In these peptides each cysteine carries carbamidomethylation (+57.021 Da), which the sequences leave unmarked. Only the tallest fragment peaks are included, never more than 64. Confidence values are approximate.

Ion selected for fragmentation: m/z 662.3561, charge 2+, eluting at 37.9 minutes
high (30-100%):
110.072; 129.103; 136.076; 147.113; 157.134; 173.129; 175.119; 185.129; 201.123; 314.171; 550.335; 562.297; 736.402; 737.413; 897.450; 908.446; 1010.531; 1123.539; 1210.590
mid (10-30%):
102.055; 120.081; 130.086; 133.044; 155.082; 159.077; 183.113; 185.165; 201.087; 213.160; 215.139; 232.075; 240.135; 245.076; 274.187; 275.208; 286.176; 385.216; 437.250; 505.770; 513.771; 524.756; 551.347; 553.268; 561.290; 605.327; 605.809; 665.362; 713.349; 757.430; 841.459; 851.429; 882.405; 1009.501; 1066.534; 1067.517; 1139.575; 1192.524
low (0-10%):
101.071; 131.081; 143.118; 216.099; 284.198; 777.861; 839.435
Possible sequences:
  LAELCGEYLKK [probable]
Mods: only the fixed ones | Chemical formula: C59H98N14O18S | Theoretical neutral mass: 1322.6904 Da | Mass error: +5.5 ppm | Intensity explained: 40% | Protein match: Single-stranded DNA-binding protein (ssb, Q1DDE2) | Residues: 62-72 | Measured neutral mass: 1322.698 Da | Stretches of unproven order: G6-L9
Matched peaks:
185.13,b2
129.10,y1-H2O
157.13,a2
897.45,y7
314.17,b3
1010.53,y8
136.08,immonium Y
737.41,y6
147.11,y1
1139.58,y9
561.29,y9-H2O 2+
133.04,immonium C(cam)
130.09,y1-NH3
286.18,a3
102.06,immonium E
605.81,y10 2+
275.21,y2
505.77,y8 2+

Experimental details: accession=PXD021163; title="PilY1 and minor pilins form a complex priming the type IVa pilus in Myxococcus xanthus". Sample organism: Myxococcus xanthus DK 1622. Recorded for this sample: strain: DK1622 derivative. Digestion was done with trypsin. Instrument for these spectra: Q Exactive.